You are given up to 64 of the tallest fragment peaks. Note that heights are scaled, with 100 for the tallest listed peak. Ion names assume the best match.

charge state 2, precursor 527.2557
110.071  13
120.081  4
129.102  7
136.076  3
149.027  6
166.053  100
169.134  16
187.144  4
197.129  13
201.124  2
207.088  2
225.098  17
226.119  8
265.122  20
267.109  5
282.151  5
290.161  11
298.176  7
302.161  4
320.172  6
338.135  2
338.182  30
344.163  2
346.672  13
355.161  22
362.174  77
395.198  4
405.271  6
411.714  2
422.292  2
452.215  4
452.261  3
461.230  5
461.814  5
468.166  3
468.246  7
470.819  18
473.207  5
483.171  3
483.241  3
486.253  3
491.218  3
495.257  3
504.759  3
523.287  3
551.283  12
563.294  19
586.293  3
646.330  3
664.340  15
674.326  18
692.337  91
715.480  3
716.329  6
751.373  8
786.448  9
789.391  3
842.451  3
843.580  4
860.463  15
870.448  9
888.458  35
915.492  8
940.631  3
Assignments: y(1) +M[+15.9949] (166.053) | y(2) +V (265.122) | y(3) +P (362.174) | y(4) +E (491.218) | y(6) +PQ (716.329) | b(2) +HS (225.098) | b(3) +L (338.182) | b(5) +PQ (563.294) | b(5)^2 (282.151) | b(6) +E (692.337) | b(6)^2 (346.672) | b(7) +P (789.391) | b(7)^2 (395.198) | b(8) +V (888.458) | y(2)-64 (201.124) | y(3)-64 (298.176) | y(3)-18 (344.163) | y(4)-18 (473.207) | b(2)-18 (207.088) | b(3)-18 (320.172) | b(6)-18 (674.326) | b(8)-18 (870.448) | a(6) (664.340) | a(8) (860.463) | p-64^2 (495.257) | internal-PV-28 (169.134) | internal-PV (197.129) | internal-PQ (226.119) | internal-PQE (355.161) | internal-PQEP (452.215) | internal-LPQE (468.246) | internal-PQEPV (551.283) | Imm-H (110.071)
Proposed sequence: HSLPQEPVM[+15.9949]
Chance of being right: 99%
Theoretical neutral mass: 1052.4961 Da
Precursor error: +0.7 ppm
Share of listed intensity explained: 80%
Bond coverage: 6 of 8
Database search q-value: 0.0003
From protein: Protein kinase C iota type (PRKCI, P41743)
Residues: 193-201
Protein's organism: Homo sapiens
Neutral mass: 1052.497 Da
Residues whose order the peaks leave open: H1-S2, P4-Q5

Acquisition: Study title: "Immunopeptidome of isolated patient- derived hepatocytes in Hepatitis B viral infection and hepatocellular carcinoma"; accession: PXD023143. The biological material was derived from Homo sapiens. Peptides analyzed as is, no protease digest. The instrument in this experiment was Orbitrap Fusion Lumos; ions were fragmented by HCD.